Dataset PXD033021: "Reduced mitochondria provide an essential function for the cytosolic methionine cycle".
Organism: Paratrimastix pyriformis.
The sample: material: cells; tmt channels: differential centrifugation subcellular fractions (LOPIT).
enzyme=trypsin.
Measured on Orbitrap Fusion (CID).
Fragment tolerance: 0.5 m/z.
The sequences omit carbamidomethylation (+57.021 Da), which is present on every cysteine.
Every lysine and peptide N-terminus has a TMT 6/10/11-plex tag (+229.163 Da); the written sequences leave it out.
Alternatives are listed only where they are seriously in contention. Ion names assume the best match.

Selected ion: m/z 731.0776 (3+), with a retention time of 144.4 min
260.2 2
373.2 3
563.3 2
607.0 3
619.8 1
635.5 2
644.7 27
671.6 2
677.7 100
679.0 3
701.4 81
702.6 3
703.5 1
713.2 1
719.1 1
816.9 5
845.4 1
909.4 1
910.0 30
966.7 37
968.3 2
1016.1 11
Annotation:
701.4: b5
966.7: b17^2+
910.0: b16^2+
1016.1: b18^2+
816.9: b14^2+
702.6: b5 isotope
373.2: y4
260.2: y3
Top hit: SVGVEPDIVLGHSLGEIVAA
Confidence: 90%
Also possible: none
Modified residues: only the fixed ones; Chemical formula: C95[13C]4H164N23[15N]O31; Precursor error: +0.5 ppm; Cleavages seen: 5 of 19; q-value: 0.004; From protein: Narbonolide/10-deoxymethynolide synthase PikA1 (PAPYR_8948, A0ABQ8U9J5); Protein's organism: Paratrimastix pyriformis; Precursor neutral mass: 2190.211 Da